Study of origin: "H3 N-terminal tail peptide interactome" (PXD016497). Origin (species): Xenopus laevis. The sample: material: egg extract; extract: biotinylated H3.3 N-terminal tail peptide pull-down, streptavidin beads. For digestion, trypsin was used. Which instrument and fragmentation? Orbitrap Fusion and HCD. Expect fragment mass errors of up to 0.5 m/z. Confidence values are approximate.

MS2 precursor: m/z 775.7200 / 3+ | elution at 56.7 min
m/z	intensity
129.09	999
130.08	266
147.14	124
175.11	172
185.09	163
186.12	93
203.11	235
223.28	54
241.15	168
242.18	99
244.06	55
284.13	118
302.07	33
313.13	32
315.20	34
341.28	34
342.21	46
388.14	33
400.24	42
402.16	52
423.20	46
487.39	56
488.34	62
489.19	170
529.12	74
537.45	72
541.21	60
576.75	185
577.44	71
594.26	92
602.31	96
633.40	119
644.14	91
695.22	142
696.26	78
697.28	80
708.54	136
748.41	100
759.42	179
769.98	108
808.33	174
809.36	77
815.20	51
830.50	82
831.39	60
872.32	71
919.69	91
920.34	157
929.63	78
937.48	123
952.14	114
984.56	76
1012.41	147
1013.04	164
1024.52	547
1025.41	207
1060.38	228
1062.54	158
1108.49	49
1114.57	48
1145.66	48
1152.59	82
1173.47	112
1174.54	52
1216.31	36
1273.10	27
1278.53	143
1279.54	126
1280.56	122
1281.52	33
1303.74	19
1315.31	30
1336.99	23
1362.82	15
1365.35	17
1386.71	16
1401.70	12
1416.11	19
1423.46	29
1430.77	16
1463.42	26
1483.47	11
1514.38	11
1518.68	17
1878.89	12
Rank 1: TTVGKDLDDDLKSELTGNFEK - near certain, 99%
Chemical formula: C99H161N25O39 | Monoisotopic mass: 2324.1384 Da | Precursor mass error: -0.1 ppm | Explained intensity: 59% | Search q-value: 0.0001 | Protein match: Annexin (anxa4.L, Q90X16) | Measured neutral mass: 2324.138 Da | Residues whose order the peaks leave open: G4-K5, L7-D8, L15-T16, G17-N18, F19-E20
Explained peaks: 147.14 (y1 +K) | 423.20 (y3 +FE) | 594.26 (y5 +GN) | 808.33 (y7 +LT) | 937.48 (y8 +E) | 1024.52 (y9 +S) | 1152.59 (y10 +K) | 576.75 (y10^2+) | 633.40 (y11^2+ +L) | 748.41 (y13^2+ +DD) | 1012.41 (y18^2+) | 708.54 (y19^3+ +V) | 203.11 (b2 +TT) | 487.39 (b5 +VGK) | 244.06 (b5^2+) | 602.31 (b6 +D) | 830.50 (b8 +LD) | 1060.38 (b10 +DD) | 1173.47 (b11 +L) | 759.42 (b14^2+ +KSE) | 952.14 (b18^2+) | 129.09 (y1-18) | 185.09 (b2-18) | 284.13 (b3-18) | 341.28 (b4-18) | 342.21 (b4-17) | 175.11 (a2) | 695.22 (y6 or b13^2+) | 920.34 (y16^2+ or y8-17) | 769.98 (precursor-18^3+) | 809.36 (y7 iso1) | 1174.54 (b11 iso1)